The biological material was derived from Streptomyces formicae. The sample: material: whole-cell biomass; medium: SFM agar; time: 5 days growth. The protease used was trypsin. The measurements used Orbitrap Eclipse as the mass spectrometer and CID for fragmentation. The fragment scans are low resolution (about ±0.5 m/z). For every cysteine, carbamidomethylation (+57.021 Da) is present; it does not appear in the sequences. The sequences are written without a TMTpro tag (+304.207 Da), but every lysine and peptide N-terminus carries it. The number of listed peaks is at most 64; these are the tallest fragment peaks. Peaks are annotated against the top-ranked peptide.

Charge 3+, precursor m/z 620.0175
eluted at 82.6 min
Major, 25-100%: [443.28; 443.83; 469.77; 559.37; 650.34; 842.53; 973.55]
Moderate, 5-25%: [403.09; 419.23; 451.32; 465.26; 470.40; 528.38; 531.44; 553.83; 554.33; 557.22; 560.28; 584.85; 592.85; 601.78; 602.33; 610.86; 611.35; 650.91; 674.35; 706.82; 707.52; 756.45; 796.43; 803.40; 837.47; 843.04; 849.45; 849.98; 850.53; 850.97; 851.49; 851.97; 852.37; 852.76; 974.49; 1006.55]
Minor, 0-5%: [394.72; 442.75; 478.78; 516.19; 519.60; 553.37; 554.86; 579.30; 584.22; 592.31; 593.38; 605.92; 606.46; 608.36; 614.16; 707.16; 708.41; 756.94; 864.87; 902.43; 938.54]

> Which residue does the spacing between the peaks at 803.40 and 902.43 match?
Observed 99.03, residue mass 99.07, matched to valine (V).

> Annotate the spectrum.
* 559.37 = y5
* 674.35 = y6
* 803.40 = y7
* 902.43 = y8
* 973.55 = y9
* 443.28 = b5++
* 528.38 = b7++
* 592.85 = b8++
* 650.34 = b9++
* 706.82 = b10++
* 756.45 = b11++
* 842.53 = b13++
* 938.54 = b6-H2O
* 560.28 = y5 iso1
* 974.49 = y9 iso1

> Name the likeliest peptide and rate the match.
RLPVDAVEDLVGDR
Confidence: very high, 99%

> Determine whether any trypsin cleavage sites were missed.
The peptide has 1, after R1.

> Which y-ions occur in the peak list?
y5, y6, y7, y8 and y9.